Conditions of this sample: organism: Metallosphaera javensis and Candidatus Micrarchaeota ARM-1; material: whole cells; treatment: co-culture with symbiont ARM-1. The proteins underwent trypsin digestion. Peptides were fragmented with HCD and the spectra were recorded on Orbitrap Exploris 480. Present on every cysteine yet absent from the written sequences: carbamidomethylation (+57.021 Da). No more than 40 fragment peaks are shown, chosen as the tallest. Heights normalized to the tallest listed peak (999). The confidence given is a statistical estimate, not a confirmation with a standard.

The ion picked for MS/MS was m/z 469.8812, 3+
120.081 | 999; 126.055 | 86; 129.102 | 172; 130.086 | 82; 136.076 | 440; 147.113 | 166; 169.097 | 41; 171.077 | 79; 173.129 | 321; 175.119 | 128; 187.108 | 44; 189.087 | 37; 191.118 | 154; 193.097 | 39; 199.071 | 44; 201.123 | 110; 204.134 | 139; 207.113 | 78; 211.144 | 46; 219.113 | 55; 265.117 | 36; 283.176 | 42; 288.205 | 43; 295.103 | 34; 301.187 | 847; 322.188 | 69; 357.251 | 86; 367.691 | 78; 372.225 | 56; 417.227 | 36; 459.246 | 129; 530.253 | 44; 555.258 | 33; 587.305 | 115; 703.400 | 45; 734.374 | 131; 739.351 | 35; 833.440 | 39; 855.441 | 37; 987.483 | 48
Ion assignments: immonium F at 120.08; y1 at 175.12; a2 at 189.09; b2-H2O at 199.07; y2 at 322.19; y5^2 at 367.69; y6^2 at 417.23; y3 at 459.25; y8-H2O^2 at 530.25; y4 at 587.31; y5 at 734.37; y6 at 833.44
Proposed peptide: ESNEDVFQHFR (99%)
Formula: C61H86N18O21
Error: +0.2 ppm
Matched intensity: 35%
Observed mass: 1406.622 Da
Stretches of unproven order: E1-D5